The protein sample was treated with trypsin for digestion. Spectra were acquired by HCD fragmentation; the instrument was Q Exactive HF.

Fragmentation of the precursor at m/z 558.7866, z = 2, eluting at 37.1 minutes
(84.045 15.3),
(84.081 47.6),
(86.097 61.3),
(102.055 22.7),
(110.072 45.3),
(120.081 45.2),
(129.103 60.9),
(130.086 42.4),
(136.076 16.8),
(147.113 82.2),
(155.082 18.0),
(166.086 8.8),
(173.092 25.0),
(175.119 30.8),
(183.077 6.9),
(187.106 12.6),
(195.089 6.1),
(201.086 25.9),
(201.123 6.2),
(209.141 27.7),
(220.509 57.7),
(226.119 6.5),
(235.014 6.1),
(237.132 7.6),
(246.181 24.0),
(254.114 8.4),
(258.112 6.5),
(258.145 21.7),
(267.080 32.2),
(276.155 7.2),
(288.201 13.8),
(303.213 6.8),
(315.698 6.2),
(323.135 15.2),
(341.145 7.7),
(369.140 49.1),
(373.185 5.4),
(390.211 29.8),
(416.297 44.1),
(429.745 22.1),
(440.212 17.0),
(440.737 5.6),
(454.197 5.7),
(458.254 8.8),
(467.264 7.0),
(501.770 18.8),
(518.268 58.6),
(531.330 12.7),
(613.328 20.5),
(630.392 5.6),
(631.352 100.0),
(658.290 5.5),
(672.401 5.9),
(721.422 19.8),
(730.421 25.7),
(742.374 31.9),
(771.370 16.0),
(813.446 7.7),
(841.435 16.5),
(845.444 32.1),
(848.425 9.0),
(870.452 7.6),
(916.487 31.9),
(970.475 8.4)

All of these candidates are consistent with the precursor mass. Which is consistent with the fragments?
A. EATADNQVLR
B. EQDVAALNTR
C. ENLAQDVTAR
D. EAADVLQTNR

EAADVLQTNR, choice D. b and y ions that find a matching peak: 4 for A, 3 for B, 1 for C and 8 for D.

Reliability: 99%
Peak identities:
- immonium E-18, 84.045
- immonium L/I, 86.097
- a(1), 102.055
- a(2), 173.092
- y(1), 175.119
- b(2)-18, 183.077
- b(2), 201.086
- b(3)-18, 254.114
- b(4)-18, 369.140
- y(3)-17, 373.185
- y(3), 390.211
- y(4), 518.268
- y(5), 631.352
- y(6), 730.421
- y(7), 845.444
- y(8), 916.487